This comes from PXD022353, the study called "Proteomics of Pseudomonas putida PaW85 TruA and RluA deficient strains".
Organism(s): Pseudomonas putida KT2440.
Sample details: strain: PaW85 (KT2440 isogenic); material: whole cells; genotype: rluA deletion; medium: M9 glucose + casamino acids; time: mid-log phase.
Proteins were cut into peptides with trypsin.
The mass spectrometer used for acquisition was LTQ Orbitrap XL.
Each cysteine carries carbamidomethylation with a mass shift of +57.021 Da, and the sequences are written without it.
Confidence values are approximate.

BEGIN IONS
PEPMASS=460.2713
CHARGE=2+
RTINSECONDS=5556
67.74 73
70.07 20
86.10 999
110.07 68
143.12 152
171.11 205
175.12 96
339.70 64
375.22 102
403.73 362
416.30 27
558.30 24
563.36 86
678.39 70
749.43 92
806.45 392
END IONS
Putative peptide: IGADFLKR (prob. 0.99)
Modified residues: none; Molecular formula: C42H70N12O11; Intensity explained: 93%; Cleavages seen: 6 of 7; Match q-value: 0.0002; From protein: Aminotransferase (tyrB, Q88LG1); Position in protein: 111-118; Species: Pseudomonas putida; Order not shown by the fragments: L6-K7
Ion assignments:
* 86.10 = imm. L/I
* 143.12 = a2
* 171.11 = b2
* 175.12 = y1
* 339.70 = y5^2
* 375.22 = y6^2
* 403.73 = y7^2
* 416.30 = y3
* 563.36 = y4
* 678.39 = y5
* 749.43 = y6
* 806.45 = y7